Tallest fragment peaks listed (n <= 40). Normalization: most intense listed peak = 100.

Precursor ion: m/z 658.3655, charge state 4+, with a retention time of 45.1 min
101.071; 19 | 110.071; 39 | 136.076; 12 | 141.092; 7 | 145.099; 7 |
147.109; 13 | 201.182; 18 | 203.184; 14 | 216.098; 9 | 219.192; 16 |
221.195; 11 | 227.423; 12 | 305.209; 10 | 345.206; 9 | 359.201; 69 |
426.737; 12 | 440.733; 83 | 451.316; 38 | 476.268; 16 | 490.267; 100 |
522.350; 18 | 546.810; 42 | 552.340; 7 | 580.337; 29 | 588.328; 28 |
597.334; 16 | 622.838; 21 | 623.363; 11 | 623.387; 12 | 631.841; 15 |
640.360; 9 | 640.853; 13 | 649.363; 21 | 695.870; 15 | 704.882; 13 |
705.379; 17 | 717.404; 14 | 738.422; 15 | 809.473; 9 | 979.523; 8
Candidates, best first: unassigned
Neutral mass: 2629.433 Da

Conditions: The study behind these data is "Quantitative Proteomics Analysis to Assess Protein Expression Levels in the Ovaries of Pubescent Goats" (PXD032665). The biological source of the sample is Capra hircus. Sample conditions: strain: Anhui white goat; material: ovary; itraq mix: prepubertal and pubertal ovaries. Proteolytic enzyme: trypsin. Tandem mass spectra were obtained on Q Exactive HF.